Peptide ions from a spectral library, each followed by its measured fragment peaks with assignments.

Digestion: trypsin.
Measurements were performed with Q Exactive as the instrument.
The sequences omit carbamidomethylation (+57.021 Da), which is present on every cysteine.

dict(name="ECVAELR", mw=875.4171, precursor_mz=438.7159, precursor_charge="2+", peaks=[(70.066,8),(72.082,23,"imm V"),(84.045,8,"imm E-H2O"),(84.081,5),(86.097,85,"imm L/I"),(102.055,12,"a(1)"),(120.081,5),(129.066,17),(129.103,5),(131.082,37),(147.113,4),(159.077,19),(171.113,5),(173.104,8),(175.119,18,"y(1)"),(187.108,36),(197.129,10),(199.520,6),(215.103,7),(215.139,7),(244.075,5),(255.145,12),(262.150,6),(272.070,11,"b(2)-H2O"),(288.203,13,"y(2)"),(318.124,5),(417.246,6,"y(3)"),(434.218,9),(435.235,5),(488.282,26,"y(4)"),(503.294,5),(533.288,12),(543.336,12),(549.278,16),(587.351,17,"y(5)"),(589.275,4),(606.300,100),(634.342,5),(662.328,25),(719.383,45)])
Estimated confidence: near certain

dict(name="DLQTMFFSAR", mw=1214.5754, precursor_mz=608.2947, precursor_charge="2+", peaks=[(84.044,13,"imm Q-NH3"),(86.097,25,"imm L/I"),(101.071,23,"imm Q"),(104.053,5,"imm M"),(120.081,17,"imm F"),(129.103,6),(141.066,3,"int SA-H2O"),(159.077,4,"int SA"),(175.119,13,"y(1)"),(183.113,5),(187.072,4),(201.123,63,"a(2)"),(212.103,9),(229.119,15,"b(2)"),(233.096,4,"int TM"),(246.157,4,"y(2)"),(302.098,6),(315.178,5,"y(3)-H2O"),(316.162,6,"y(3)-NH3"),(317.176,7),(326.117,7),(333.188,11,"y(3)"),(357.177,4,"b(3)"),(394.206,3),(440.215,6,"b(4)-H2O"),(458.224,3,"b(4)"),(480.257,29,"y(4)"),(501.235,4),(627.326,60,"y(5)"),(751.438,6),(758.366,50,"y(6)"),(841.405,5,"y(7)-H2O"),(859.413,100,"y(7)"),(951.452,10),(952.438,4),(965.567,5),(969.466,26,"y(8)-H2O"),(970.447,21),(987.473,28,"y(8)"),(1094.606,4)])
Estimated confidence: near certain

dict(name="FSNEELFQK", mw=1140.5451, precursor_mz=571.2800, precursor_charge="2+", peaks=[(84.045,5,"imm E-H2O"),(84.081,11,"imm K-NH3"),(86.097,36,"imm L/I"),(87.056,7,"imm N"),(101.072,6,"imm Q"),(110.072,11),(120.081,100,"imm F"),(129.103,15,"y(1)-H2O"),(130.086,7,"y(1)-NH3"),(131.118,7),(136.076,18),(147.113,11,"y(1)"),(162.092,8),(207.113,24,"a(2)"),(217.137,7),(235.107,6,"b(2)"),(242.150,6),(244.093,5,"int NE"),(244.166,11),(251.103,5),(257.161,6,"y(2)-H2O"),(258.145,11,"y(2)-NH3"),(275.172,5,"y(2)"),(276.134,7,"int FQ"),(310.176,5),(312.156,8),(373.135,7,"int NEE"),(422.240,16,"y(3)"),(500.284,6),(535.324,9,"y(4)"),(554.248,5),(587.314,10),(664.369,8,"y(5)"),(700.398,10),(793.411,6,"y(6)"),(813.484,5),(901.432,10),(907.451,10,"y(7)"),(942.527,6),(994.485,10,"y(8)")])
Estimated confidence: near certain

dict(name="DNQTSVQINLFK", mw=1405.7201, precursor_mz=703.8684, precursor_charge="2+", peaks=[(101.072,40,"imm Q"),(120.081,27,"imm F"),(129.102,26,"y(1)-H2O"),(130.086,15,"y(1)-NH3"),(147.113,27,"y(1)"),(185.056,17),(212.067,14,"b(2)-H2O"),(213.051,14,"b(2)-NH3"),(228.135,26,"int VQ"),(230.077,40,"b(2)"),(244.166,19),(247.104,18),(294.181,49,"y(2)"),(315.166,12,"int SVQ"),(323.098,16),(339.166,12),(341.109,25,"b(3)-NH3"),(341.219,11,"int VQI"),(356.192,13,"int QIN"),(358.136,25,"b(3)"),(375.203,13,"int NLF"),(379.127,10),(407.265,18,"y(3)"),(412.257,16),(424.147,10),(425.131,10),(442.157,13,"b(4)-NH3"),(469.277,12,"int QINL"),(493.170,11),(504.284,12,"y(4)-NH3"),(521.309,70,"y(4)"),(634.392,65,"y(5)"),(745.426,44,"y(6)-NH3"),(762.451,78,"y(6)"),(861.519,49,"y(7)"),(948.552,100,"y(8)"),(1049.599,87,"y(9)"),(1141.640,16),(1159.652,24,"y(10)-H2O"),(1160.630,12,"y(10)-NH3")])
Estimated confidence: near certain